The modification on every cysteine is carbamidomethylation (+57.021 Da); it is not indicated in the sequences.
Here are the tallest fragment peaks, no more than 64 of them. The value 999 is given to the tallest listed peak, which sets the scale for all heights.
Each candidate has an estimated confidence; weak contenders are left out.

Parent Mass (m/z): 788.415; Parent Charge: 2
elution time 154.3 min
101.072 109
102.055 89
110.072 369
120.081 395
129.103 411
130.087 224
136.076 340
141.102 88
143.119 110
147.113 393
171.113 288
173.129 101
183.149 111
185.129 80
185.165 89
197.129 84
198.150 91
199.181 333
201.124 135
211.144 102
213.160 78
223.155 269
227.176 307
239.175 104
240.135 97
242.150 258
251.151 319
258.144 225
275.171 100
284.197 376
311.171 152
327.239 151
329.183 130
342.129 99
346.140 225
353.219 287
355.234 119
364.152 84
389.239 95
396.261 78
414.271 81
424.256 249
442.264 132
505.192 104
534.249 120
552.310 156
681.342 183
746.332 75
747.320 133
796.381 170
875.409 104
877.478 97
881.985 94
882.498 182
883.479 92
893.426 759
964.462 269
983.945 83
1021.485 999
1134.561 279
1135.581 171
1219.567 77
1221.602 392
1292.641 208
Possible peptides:
  IGLASLGAPDEYIEK (confident)
Mods: none | Chemical formula: C71H114N16O24 | Calculated monoisotopic mass: 1574.8192 Da | Matched intensity: 60% | Backbone bonds with an ion: 10 of 14 | Protein match: Phenylalanine-4-hydroxylase (PAH, P00439) | Taxon: Homo sapiens | Measured neutral mass: 1574.815 Da | Stretches of unproven order: I1-G2, P9-D10, E11-Y12, I13-E14
Peak identities: 102.055 -> imm E, 129.103 -> y1-H2O+, 130.087 -> y1-NH3+, 136.076 -> imm Y, 143.119 -> a2+, 147.113 -> y1+, 171.113 -> b2+, 173.129 -> internal SL-CO, 185.129 -> internal LA, 201.124 -> internal SL, 242.150 -> internal GLA, 258.144 -> y2-H2O+, 284.197 -> b3+, 327.239 -> a4+, 329.183 -> internal GLAS, 342.129 -> internal PDE, 355.234 -> b4+, 389.239 -> y3+, 414.271 -> a5+, 424.256 -> b5-H2O+, 442.264 -> b5+, 505.192 -> internal PDEY, 681.342 -> y5+, 747.320 -> internal PDEYIE, 875.409 -> y7-H2O+, 877.478 -> b10-H2O+, 893.426 -> y7+, 964.462 -> y8+, 1021.485 -> y9+, 1134.561 -> y10+, 1221.602 -> y11+, 1292.641 -> y12+

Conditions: Source organism: Homo sapiens. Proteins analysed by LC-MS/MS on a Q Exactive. The sample: method: Q Exactive, LC-MS/MS. Precursors were fragmented using HCD.